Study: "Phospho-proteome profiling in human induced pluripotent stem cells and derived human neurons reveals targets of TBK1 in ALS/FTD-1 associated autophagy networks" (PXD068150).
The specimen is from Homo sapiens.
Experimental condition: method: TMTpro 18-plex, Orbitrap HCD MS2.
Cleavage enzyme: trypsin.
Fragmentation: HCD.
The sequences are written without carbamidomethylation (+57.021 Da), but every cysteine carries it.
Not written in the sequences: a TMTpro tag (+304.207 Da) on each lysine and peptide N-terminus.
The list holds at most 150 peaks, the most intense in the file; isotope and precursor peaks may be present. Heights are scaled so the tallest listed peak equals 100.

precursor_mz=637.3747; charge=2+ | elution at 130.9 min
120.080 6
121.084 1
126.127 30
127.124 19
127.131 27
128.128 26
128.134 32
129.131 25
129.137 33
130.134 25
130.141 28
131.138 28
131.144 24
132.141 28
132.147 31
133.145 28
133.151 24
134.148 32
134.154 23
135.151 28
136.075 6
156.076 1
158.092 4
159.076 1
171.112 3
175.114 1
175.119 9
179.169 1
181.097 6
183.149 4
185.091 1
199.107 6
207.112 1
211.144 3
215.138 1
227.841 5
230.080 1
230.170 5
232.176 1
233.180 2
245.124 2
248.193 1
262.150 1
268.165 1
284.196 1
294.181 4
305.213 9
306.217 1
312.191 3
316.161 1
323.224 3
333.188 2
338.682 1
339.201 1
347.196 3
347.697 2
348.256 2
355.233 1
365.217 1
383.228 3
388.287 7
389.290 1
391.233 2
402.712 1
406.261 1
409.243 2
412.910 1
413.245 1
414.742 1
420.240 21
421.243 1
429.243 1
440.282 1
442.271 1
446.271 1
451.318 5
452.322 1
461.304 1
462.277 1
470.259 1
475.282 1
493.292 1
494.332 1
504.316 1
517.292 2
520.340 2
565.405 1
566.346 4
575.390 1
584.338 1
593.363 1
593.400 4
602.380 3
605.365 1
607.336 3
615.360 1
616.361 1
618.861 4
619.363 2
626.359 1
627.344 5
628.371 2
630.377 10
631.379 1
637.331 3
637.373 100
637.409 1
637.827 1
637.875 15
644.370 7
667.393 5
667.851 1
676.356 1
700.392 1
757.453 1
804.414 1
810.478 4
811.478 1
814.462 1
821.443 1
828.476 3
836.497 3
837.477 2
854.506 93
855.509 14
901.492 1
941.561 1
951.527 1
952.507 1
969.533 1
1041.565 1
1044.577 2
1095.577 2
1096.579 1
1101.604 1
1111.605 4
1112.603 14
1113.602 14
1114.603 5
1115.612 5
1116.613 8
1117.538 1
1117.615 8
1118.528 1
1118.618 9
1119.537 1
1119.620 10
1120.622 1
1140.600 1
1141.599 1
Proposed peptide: DPLPTIASR
Reliability: 0.99
Monoisotopic mass: 1272.7362 Da
Explained intensity: 80%
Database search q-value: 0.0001
From protein: Large ribosomal subunit protein mL37 (MRPL37, Q9BZE1)
Protein positions: 234-242
Protein's organism: Homo sapiens
Measured neutral mass: 1272.735 Da
Matched peaks:
126.13: reporter
127.12: reporter
127.13: reporter
128.13: reporter
128.13: reporter
129.13: reporter
129.14: reporter
130.13: reporter
130.14: reporter
131.14: reporter
131.14: reporter
132.14: reporter
132.15: reporter
133.15: reporter
133.15: reporter
134.15: reporter
134.15: reporter
135.15: reporter
158.09: y1-NH3
159.08: internal AS
171.11: internal PT-CO
175.12: y1
181.10: internal PT-H2O
183.15: internal PL-CO
199.11: internal PT
211.14: internal PL
215.14: internal TI
245.12: y2-NH3
262.15: y2
294.18: internal LPT-H2O
305.21: intact tag
306.22: intact tag isotope
312.19: internal LPT
316.16: y3-NH3
333.19: y3
383.23: internal PTIA
409.24: internal PLPT
420.24: b1
421.24: b1 isotope
429.24: y4-NH3
446.27: y4
470.26: internal PTIAS
517.29: b2
593.36: internal PLPTIA
602.38: a3
626.36: y6-H2O
627.34: y6-NH3
628.37: precursor-H2O(2+)
630.38: b3
631.38: b3 isotope
637.37: precursor(2+)
637.88: precursor(2+) isotope
644.37: y6
757.45: y7
828.48: b5
836.50: y8-H2O
837.48: y8-NH3
854.51: y8
855.51: y8 isotope
941.56: b6